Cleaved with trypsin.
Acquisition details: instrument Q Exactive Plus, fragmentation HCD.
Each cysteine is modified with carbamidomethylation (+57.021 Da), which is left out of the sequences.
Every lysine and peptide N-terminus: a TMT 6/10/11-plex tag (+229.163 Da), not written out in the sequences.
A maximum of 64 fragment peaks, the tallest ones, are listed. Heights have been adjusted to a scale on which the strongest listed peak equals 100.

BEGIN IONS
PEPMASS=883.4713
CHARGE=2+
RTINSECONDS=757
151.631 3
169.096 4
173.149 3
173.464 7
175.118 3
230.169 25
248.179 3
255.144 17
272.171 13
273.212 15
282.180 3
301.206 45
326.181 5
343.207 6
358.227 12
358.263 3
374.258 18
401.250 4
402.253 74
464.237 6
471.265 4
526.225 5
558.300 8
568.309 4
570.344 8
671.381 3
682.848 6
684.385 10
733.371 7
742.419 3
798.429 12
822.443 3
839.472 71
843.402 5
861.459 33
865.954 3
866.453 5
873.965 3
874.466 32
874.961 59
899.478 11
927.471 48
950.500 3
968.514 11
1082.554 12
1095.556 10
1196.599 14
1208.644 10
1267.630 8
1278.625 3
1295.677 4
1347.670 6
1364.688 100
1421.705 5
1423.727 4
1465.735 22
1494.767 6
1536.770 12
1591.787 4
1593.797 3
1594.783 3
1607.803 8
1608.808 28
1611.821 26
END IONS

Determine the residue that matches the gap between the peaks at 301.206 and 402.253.
Difference 101.047, in line with threonine (T) (residue mass 101.048).

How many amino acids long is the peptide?
The peptide has 15 residues.

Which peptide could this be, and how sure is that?
1. ATPANNEPALSQAPR (almost certain, 99%)

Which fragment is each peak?
175.12  y1
272.17  y2
343.21  y3
471.27  y4
558.30  y5
671.38  y6
742.42  y7
839.47  y8
968.51  y9
1082.55  y10
1196.60  y11
1267.63  y12
1364.69  y13
682.85  y13²⁺
1465.74  y14
733.37  y14²⁺
301.21  b1
402.25  b2
570.34  b4
684.39  b5
798.43  b6
927.47  b7
1095.56  b9
1208.64  b10
1295.68  b11
1423.73  b12
1494.77  b13
255.14  y2-NH3
326.18  y3-NH3
822.44  y8-NH3
950.50  y9-H2O
1347.67  y13-NH3
273.21  a1
374.26  a2
899.48  a7
874.47  parent-H2O²⁺
874.96  parent-NH3²⁺
169.10  internal PA
282.18  internal PAL
526.23  internal PANNE
568.31  internal PALSQA
230.17  tag ion

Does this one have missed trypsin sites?
Missed sites: 0.

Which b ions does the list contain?
b1, b2, b4, b5, b6, b7, b9, b10, b11, b12 and b13.

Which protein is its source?
SWI5-dependent HO expression protein 3 (CTHT_0073240, G0SHS9, Chaetomium thermophilum), residues 40 to 54.